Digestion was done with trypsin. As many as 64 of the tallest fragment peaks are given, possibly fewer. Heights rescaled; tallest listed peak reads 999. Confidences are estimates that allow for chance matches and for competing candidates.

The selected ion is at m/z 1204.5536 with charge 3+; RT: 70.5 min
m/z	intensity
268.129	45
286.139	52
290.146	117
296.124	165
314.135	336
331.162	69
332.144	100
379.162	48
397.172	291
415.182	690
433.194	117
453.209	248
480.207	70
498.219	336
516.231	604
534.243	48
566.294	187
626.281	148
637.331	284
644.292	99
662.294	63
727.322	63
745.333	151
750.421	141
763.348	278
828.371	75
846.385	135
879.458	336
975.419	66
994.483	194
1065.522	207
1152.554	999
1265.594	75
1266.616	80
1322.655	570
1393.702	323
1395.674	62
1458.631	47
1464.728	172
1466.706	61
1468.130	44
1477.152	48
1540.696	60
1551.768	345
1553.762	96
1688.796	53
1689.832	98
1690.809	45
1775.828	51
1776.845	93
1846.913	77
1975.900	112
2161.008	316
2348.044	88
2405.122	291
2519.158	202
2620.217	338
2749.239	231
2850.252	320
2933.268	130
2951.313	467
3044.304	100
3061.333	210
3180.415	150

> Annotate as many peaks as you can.
y2 +DR: 290.15
y3 +Y: 453.21
y4 +L: 566.29
y5 +A: 637.33
y6 +I: 750.42
y7 +E: 879.46
y8 +D: 994.48
y9 +A: 1065.52
y10 +S: 1152.55
y12 +GI: 1322.66
y13 +A: 1393.70
y14 +A: 1464.73
y15 +S: 1551.77
y16 +H: 1688.80
y17 +S: 1775.83
y18 +A: 1846.91
y19 +E: 1975.90
y21 +GQ: 2161.01
b3 +[Acetyl]-TST: 332.14
b4 +T: 433.19
b5 +T: 534.24
b6 +Q: 662.29
b7 +T: 763.35
y28-NH3: 2933.27
y29-NH3: 3061.33
b3-H2O: 314.14
b4-H2O: 415.18
b5-H2O: 516.23
b6-H2O: 644.29
b7-H2O: 745.33
b8-H2O: 846.39
b9-H2O: 975.42
internal TTQ: 331.16
y17 13C: 1776.85

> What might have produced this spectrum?
[Acetyl]-TSTTTQTTETNGWGQEASHSAAGISADEIALYDR
Certainty: 99%
Other possibilities: none

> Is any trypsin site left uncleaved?
There are none.

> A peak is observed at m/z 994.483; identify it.
m/z 994.483 corresponds to y8, i.e. the last 8 residues (DEIALYDR), charge 1+.